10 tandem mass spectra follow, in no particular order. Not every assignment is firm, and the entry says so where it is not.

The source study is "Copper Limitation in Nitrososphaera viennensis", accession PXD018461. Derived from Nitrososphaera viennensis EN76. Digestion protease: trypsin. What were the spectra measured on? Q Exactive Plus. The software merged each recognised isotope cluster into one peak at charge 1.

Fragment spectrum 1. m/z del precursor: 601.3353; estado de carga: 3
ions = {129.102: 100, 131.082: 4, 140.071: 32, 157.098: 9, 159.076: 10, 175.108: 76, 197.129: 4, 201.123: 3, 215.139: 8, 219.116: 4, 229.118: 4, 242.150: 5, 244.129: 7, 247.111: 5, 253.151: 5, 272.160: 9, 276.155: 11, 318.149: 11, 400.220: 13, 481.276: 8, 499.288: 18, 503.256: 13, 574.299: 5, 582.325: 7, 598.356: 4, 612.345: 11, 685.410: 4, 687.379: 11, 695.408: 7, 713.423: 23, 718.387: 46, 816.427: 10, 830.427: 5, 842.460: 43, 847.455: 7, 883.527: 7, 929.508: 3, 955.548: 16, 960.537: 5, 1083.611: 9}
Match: VGDKVTIEIQKVESTGV
Assignment confidence: 0.99
Other candidates: none
Calculated mass: 1800.9833 Da; Error: +0.4 ppm; Explained intensity: 69%
Matched peaks: 129.102 a(2)+, 131.082 TG-CO internal, 157.098 b(2)+, 159.076 TG internal, 175.108 y(2)+, 197.129 TI-H2O internal, 201.123 VT internal, 215.139 TI internal, 229.118 VE internal, 242.150 IQ internal, 244.129 a(3)+, 276.155 y(3)+, 400.220 b(4)+, 481.276 b(5)-H2O+, 499.288 b(5)+, 582.325 b(6)-H2O+, 695.408 b(7)-H2O+, 713.423 b(7)+, 830.427 y(8)-NH3+, 842.460 b(8)+, 847.455 y(8)+, 955.548 b(9)+, 960.537 y(9)+, 1083.611 b(10)+

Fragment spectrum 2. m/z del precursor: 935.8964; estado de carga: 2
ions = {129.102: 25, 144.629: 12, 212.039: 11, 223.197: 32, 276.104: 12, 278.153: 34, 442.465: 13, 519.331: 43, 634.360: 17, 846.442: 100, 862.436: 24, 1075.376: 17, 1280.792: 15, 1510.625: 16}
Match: AGM(ox)TGMDDTEPDDIKMK
Assignment confidence: 0.60
Other candidates: AGMTGM(ox)DDTEPDDIKMK, 0.30
Matched peaks for the first candidate: 129.102 y(1)-H2O+, 276.104 b(3)+, 278.153 y(2)+, 519.331 y(4)+, 634.360 y(5)+, 846.442 y(7)+

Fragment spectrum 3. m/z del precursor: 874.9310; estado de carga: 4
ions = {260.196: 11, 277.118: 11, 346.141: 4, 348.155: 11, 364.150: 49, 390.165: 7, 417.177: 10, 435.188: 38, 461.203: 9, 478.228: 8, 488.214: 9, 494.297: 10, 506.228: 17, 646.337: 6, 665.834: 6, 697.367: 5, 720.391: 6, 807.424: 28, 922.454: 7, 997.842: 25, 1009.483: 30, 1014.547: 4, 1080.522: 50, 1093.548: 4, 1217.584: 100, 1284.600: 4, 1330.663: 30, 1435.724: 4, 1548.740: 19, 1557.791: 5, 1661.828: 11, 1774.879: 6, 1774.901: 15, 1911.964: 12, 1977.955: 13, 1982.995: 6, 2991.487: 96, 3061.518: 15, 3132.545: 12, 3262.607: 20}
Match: SFEAAPGTIRGDFGLGFTDNIIHASDSPESFIK
Assignment confidence: 0.90
Other candidates: none
Calculated mass: 3495.6947 Da; Error: +0.1 ppm; Explained intensity: 82%
Matched peaks: 260.196 y(2)+, 277.118 FE internal, 346.141 b(3)-H2O+, 348.155 FEA internal, 364.150 b(3)+, 417.177 b(4)-H2O+, 435.188 b(4)+, 461.203 PESF internal, 478.228 a(5)+, 488.214 b(5)-H2O+, 494.297 y(4)+, 506.228 b(5)+, 665.834 y(12)++, 720.391 y(6)+, 807.424 y(7)+, 922.454 y(8)+, 997.842 y(28)+++, 1009.483 y(9)+, 1080.522 y(10)+, 1217.584 y(11)+, 1330.663 y(12)+, 1557.791 y(14)+, 1977.955 y(18)+, 2991.487 y(28)+, 3262.607 y(31)+

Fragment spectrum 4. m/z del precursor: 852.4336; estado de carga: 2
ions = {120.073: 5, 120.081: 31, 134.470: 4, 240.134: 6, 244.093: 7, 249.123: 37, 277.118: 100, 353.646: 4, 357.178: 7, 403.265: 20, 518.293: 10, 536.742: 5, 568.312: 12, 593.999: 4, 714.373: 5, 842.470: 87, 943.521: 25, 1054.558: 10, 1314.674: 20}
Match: FEINEQTPLNDKQK
Assignment confidence: 0.90
Other candidates: none
Calculated mass: 1702.8526 Da; Error: +0.0 ppm; Explained intensity: 93%
Matched peaks: 120.081 F immonium, 244.093 NE internal, 249.123 a(2)+, 277.118 b(2)+, 357.178 EIN internal, 403.265 y(3)+, 518.293 y(4)+, 568.312 PLNDK internal, 714.373 y(12)++, 842.470 y(7)+, 943.521 y(8)+, 1054.558 y(9)-NH3+, 1314.674 y(11)+

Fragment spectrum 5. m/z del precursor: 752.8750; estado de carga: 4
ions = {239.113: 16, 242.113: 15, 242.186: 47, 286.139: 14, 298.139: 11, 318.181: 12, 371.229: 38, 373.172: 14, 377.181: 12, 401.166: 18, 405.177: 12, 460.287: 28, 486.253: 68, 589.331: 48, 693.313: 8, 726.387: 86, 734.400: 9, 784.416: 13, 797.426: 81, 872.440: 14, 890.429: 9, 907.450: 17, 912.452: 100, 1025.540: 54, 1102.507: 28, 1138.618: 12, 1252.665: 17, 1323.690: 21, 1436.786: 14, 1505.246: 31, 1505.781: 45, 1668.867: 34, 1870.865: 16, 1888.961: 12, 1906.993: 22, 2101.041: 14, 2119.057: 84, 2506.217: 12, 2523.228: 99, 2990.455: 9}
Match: LKEDPGSYPDTHTMLANLLDAHEATIR
Assignment confidence: 0.99
Other candidates: none
Calculated mass: 3007.4709 Da; Error: -0.0 ppm; Explained intensity: 84%
Matched peaks: 239.113 TH internal, 242.113 PGS internal, 242.186 b(2)+, 371.229 b(3)+, 373.172 KED internal, 405.177 PGSY internal, 460.287 y(4)+, 486.253 b(4)+, 589.331 y(5)+, 726.387 y(6)+, 784.416 y(14)++, 797.426 y(7)+, 890.429 b(8)+, 912.452 y(8)+, 1025.540 y(9)+, 1102.507 b(10)+, 1138.618 y(10)+, 1252.665 y(11)+, 1323.690 y(12)+, 1436.786 y(13)+, 1668.867 y(15)+, 1870.865 b(17)+, 1888.961 y(17)-H2O+, 1906.993 y(17)+, 2101.041 y(19)-H2O+, 2119.057 y(19)+, 2506.217 y(23)-NH3+, 2523.228 y(23)+

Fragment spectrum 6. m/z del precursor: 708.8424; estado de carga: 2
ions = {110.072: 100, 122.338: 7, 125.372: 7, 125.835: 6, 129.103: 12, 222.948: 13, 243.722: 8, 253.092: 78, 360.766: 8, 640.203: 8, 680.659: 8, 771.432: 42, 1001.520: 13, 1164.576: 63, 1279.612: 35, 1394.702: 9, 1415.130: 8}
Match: HDYTEPVEISAR
Assignment confidence: 0.90
Other candidates: none
Calculated mass: 1415.6681 Da; Error: +1.5 ppm; Explained intensity: 78%
Matched peaks: 110.072 H immonium, 253.092 b(2)+, 771.432 y(7)+, 1001.520 y(9)+, 1164.576 y(10)+, 1279.612 y(11)+

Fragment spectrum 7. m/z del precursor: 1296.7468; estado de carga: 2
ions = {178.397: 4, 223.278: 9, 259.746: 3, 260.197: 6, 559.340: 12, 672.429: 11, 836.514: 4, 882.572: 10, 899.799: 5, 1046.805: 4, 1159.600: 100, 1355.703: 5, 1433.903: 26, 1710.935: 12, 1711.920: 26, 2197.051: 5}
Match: RAMLGSMLIADPVLLEPILGIEIK
Assignment confidence: 0.90
Other candidates: none
Calculated mass: 2591.4794 Da; Error: -0.2 ppm; Explained intensity: 73%
Matched peaks: 260.197 y(2)+, 559.340 y(5)+, 672.429 y(6)+, 882.572 y(8)+, 1159.600 b(11)+, 1433.903 y(13)+, 1710.935 b(16)+

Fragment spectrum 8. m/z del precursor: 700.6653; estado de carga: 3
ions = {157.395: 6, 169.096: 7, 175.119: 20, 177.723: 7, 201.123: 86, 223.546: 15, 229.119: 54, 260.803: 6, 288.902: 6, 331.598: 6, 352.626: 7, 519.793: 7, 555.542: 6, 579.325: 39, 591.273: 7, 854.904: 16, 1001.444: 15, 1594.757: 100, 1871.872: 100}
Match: VEYNPNRPDFSSDYGIAR
Assignment confidence: 0.90
Other candidates: none
Calculated mass: 2098.9708 Da; Error: +1.5 ppm; Explained intensity: 81%
Matched peaks: 175.119 y(1)+, 201.123 a(2)+, 229.119 b(2)+, 579.325 y(5)+, 854.904 y(15)++, 1594.757 y(14)+, 1871.872 y(16)+

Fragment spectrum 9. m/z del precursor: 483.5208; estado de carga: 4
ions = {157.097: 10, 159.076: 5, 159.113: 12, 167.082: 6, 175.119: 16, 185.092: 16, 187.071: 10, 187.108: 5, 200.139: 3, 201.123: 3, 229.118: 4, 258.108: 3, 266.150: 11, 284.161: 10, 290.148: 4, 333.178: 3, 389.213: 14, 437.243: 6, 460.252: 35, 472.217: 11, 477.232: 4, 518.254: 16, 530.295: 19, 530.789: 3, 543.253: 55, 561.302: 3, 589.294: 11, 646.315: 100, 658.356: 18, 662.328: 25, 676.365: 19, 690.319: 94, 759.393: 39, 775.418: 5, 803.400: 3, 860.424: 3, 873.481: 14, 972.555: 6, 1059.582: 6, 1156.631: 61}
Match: AKVEFTVPSVLNKGQGEK
Assignment confidence: 0.90
Other candidates: none
Calculated mass: 1930.0524 Da; Error: +0.9 ppm; Explained intensity: 28%
Matched peaks: 200.139 b(2)+, 266.150 VPS-H2O internal, 284.161 VPS internal, 333.178 y(3)+, 437.243 y(8)++, 477.232 VEFT internal, 518.254 y(5)+, 530.295 y(10)++, 658.356 b(6)-H2O+, 676.365 b(6)+, 873.481 y(8)+, 972.555 y(9)+, 1059.582 y(10)+, 1156.631 y(11)+

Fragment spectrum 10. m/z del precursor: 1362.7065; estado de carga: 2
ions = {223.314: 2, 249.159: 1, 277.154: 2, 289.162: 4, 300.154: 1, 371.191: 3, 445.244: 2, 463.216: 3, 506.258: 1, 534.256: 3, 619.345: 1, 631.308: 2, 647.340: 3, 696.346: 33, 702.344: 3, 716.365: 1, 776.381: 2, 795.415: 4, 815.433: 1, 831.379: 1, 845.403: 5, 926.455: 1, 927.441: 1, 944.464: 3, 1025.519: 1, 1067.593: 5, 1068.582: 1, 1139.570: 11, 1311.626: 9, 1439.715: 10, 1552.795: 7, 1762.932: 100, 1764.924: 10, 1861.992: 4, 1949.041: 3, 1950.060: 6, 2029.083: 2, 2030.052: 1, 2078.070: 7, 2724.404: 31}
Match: YLADALESVPLIKGDNVMVPYFGGR
Assignment confidence: 0.99
Other candidates: none
Calculated mass: 2723.3993 Da; Error: -0.3 ppm; Explained intensity: 87%
Matched peaks: 249.159 a(2)+, 277.154 b(2)+, 289.162 y(3)+, 300.154 LAD internal, 371.191 LADA internal, 463.216 b(4)+, 506.258 a(5)+, 534.256 b(5)+, 619.345 a(6)+, 647.340 b(6)+, 696.346 y(6)+, 776.381 b(7)+, 795.415 y(7)+, 845.403 b(8)-H2O+, 926.455 y(8)+, 944.464 b(9)-H2O+, 1025.519 y(9)+, 1139.570 y(10)+, 1311.626 y(12)+, 1439.715 y(13)+, 1552.795 y(14)+, 1762.932 y(16)+, 1861.992 y(17)+, 1949.041 y(18)+, 2029.083 b(19)+, 2078.070 y(19)+, 2724.404 prec+